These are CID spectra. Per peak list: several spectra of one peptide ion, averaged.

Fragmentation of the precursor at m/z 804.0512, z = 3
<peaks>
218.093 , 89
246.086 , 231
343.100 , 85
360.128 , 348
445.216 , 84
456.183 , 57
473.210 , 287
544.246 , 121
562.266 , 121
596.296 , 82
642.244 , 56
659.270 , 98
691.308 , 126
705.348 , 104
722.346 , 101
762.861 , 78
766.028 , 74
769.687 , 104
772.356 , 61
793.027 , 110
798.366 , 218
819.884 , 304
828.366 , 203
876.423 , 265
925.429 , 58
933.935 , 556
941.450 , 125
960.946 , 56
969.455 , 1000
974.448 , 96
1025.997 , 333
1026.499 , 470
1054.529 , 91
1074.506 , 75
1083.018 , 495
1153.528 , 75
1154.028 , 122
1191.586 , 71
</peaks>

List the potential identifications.
NMNLADINDAFHLLHEGGC(+57.02)LR [very strong]

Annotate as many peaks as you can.
a2 218.093, b2 246.086, b3-NH3 343.100, b3 360.128, a4 445.216, b4-NH3 456.183, b4 473.210, b5 544.246, y5 562.266, y10++ 596.296, b6-NH3 642.244, b6 659.270, y6 691.308, y12++ 705.348, y19+++ 722.346, y13++ 762.861, y20+++ 766.028, b7 772.356, precursor-NH3+++ 798.366, y14++ 819.884, y7 828.366, y15++ 876.423, y16-NH3++ 925.429, y16++ 933.935, y8 941.450, y17-NH3++ 960.946, y17++ 969.455, y18++ 1025.997, y18++ M+1 1026.499, y9 1054.529, y19-NH3++ 1074.506, y19++ 1083.018, y10 1191.586